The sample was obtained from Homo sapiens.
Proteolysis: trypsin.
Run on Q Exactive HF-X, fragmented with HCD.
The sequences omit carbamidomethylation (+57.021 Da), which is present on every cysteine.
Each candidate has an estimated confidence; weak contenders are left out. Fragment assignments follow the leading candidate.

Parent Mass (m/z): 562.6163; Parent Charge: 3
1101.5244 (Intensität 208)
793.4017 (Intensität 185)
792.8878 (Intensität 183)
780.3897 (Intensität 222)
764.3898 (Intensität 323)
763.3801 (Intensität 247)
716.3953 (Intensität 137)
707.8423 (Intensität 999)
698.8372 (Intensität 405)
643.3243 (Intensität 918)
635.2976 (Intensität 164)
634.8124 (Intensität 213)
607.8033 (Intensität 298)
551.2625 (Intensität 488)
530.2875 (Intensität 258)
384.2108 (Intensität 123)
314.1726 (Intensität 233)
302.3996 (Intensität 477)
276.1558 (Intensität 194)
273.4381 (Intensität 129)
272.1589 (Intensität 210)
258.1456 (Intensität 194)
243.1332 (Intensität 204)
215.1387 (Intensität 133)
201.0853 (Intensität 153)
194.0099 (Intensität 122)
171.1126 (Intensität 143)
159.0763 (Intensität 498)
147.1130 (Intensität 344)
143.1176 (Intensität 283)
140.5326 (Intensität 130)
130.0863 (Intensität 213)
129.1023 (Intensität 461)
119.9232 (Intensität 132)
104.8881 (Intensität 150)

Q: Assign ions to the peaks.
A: 147.1130 y1 +K; 276.1558 y2 +E; 635.2976 y5 +ETE; 763.3801 y6 +K; 1101.5244 y9 +SNH; 551.2625 y9 2+; 607.8033 y10 2+ +I; 643.3243 y11 2+ +A; 707.8423 y12 2+ +E; 764.3898 y13 2+ +L; 792.8878 y14 2+ +G; 159.0763 b2 +TG; 272.1589 b3 +L; 129.1023 y1-H2O; 130.0863 y1-NH3; 258.1456 y2-H2O; 634.8124 y11-NH3 2+; 698.8372 y12-H2O 2+; 143.1176 internal-GL-CO; 171.1126 internal-GL; 201.0853 internal-EA; 215.1387 internal-LE-CO; 243.1332 internal-LE; 314.1726 internal-LEA

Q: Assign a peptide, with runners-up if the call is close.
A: {"TGLEAISNHKETEEK": "99%"}

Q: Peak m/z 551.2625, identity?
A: What appears at m/z 551.2625 is y9 2+, namely the last 9 residues (SNHKETEEK), charge 2+.

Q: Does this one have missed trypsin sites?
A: It contains 1, located after K10.